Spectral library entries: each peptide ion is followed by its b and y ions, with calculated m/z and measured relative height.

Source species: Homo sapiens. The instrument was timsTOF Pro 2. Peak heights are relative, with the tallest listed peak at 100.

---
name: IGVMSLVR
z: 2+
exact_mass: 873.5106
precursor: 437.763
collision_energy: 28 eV
mz: [387.271, 474.303, 488.254, 605.344, 704.412, 761.434]
intensity: [46, 100, 41, 85, 80, 74]
annotation: ["y(3)", "y(4)", "b(5)", "y(5)", "y(6)", "y(7)"]

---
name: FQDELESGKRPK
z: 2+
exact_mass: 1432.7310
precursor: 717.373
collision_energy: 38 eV
mz: [276.134, 520.204, 633.288, 672.415, 801.458, 849.362, 914.542, 1158.611, 1190.580]
intensity: [66, 72, 68, 99, 100, 74, 58, 43, 45]
annotation: ["b(2)", "b(4)", "b(5)", "y(6)", "y(7)", "b(7)", "y(8)", "y(10)", "b(10)"]

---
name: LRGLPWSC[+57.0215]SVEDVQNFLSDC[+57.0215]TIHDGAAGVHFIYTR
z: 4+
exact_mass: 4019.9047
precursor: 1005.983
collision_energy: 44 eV
mz: [327.214, 405.735, 418.724, 439.230, 440.298, 485.750, 529.266, 532.288, 537.351, 552.314, 578.800, 596.317, 643.322, 699.382, 700.835, 722.360, 723.430, 750.369, 778.902, 810.462, 814.398, 836.441, 871.420, 909.441, 944.954, 966.955, 970.493, 992.531, 1001.496, 1010.471, 1045.012, 1057.525, 1063.568, 1067.013, 1140.547, 1156.593, 1191.627, 1197.568, 1261.598, 1285.636, 1306.654, 1311.132, 1368.645, 1400.663, 1433.167, 1443.713, 1499.731, 1526.217, 1593.243]
intensity: [30, 35, 57, 24, 37, 80, 50, 73, 11, 38, 73, 43, 55, 24, 100, 32, 28, 83, 39, 43, 64, 18, 47, 10, 32, 43, 32, 29, 44, 12, 49, 36, 39, 43, 54, 27, 33, 62, 58, 21, 30, 42, 33, 24, 31, 22, 21, 35, 46]
annotation: ["b(3)", "b(7)++", "y(6)++", "y(3)", "b(4)", "b(8)++", "b(9)++", "y(9)++", "b(5)", "y(4)", "b(10)++", "y(11)++", "b(11)++", "y(5)", "b(12)++", "y(13)++", "b(6)", "b(13)++", "y(14)++", "b(7)", "b(14)++", "y(6)", "b(15)++", "y(16)++", "b(16)++", "y(17)++", "b(8)", "y(8)", "b(17)++", "y(18)++", "b(18)++", "b(9)", "y(9)", "y(19)++", "y(20)++", "b(10)", "y(11)", "y(21)++", "y(22)++", "b(11)", "y(12)", "y(23)++", "y(24)++", "b(12)", "y(25)++", "y(13)", "b(13)", "y(27)++", "b(29)++"]

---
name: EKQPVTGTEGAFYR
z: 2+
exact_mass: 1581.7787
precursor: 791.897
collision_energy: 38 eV
mz: [386.203, 613.309, 740.394, 742.352, 843.400, 900.421, 1001.469, 1197.590, 1325.648]
intensity: [89, 100, 83, 81, 59, 83, 80, 80, 55]
annotation: ["b(3)", "y(5)", "b(7)", "y(6)", "y(7)", "y(8)", "y(9)", "y(11)", "y(12)"]